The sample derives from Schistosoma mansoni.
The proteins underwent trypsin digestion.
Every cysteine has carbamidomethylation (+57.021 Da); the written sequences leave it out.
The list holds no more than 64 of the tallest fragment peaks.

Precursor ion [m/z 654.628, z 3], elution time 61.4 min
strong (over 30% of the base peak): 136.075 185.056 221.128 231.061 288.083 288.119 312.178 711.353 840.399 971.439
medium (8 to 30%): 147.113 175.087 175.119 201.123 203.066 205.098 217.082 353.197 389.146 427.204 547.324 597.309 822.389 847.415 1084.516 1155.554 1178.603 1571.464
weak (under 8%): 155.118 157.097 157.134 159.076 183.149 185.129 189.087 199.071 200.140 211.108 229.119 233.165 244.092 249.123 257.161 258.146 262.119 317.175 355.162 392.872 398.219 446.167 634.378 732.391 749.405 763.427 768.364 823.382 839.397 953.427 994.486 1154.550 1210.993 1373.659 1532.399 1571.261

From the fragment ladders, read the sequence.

A precursor at m/z 654.628 with charge 3+ means a neutral mass of 1960.862 Da.

The y series is read from the C-terminus and starts from water plus a proton (19.018):
y1 175.119: +156.101 = R
y2 312.178: +137.059 = H
y3 427.204: +115.026 = D
y5 597.309: +170.105 = possibly A + V, or G + L/I (order not shown)
y6 711.353: +114.044 = N
y7 840.399: +129.046 = E
y8 971.439: +131.040 = M
y9 1084.516: +113.077 = L/I
y10 1155.554: +71.038 = A
From the final y ion to the whole peptide (MH+): 806.32 = residues not identified by this step

b fragments, read from the N-terminus, starting with one proton (1.007):
b2 231.061: +230.054 = a mass that would fit D + D
b3 288.083: +57.022 = G

The complement of y 1155.554 lies 519.24 from b 288.083: residues not identified by this step

Reading, N- to C-terminus: {230.054}G{519.24}ALMEN{170.105}DHR (unresolved stretches are given as masses). L stands for leucine or isoleucine, which have the same mass.

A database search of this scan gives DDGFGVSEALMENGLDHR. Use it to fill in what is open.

230.054 Da is DD, whose residues add up to 230.054.
519.24 Da is FGVSE, whose residues add up to 519.233.
170.105 Da is GL, whose residues add up to 170.106.
The whole peptide comes to 1960.859 Da, against 1960.862 measured.

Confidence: 99%
Matched peaks: GV internal 157.097, AL-CO internal 157.134, y1 175.119, AL internal 185.129, SE-CO internal 189.087, SE-H2O internal 199.071, LD-CO internal 201.123, a2 203.066, y3-H2O(2+) 205.098, SE internal 217.082, LD internal 229.119, b2 231.061, EN internal 244.092, GFG internal 262.119, b3 288.083, SEA internal 288.119, y2 312.178, y3 427.204, y5 597.309, y6 711.353, y7-H2O 822.389, y7 840.399, y8-H2O 953.427, y8 971.439, y9 1084.516, y10 1155.554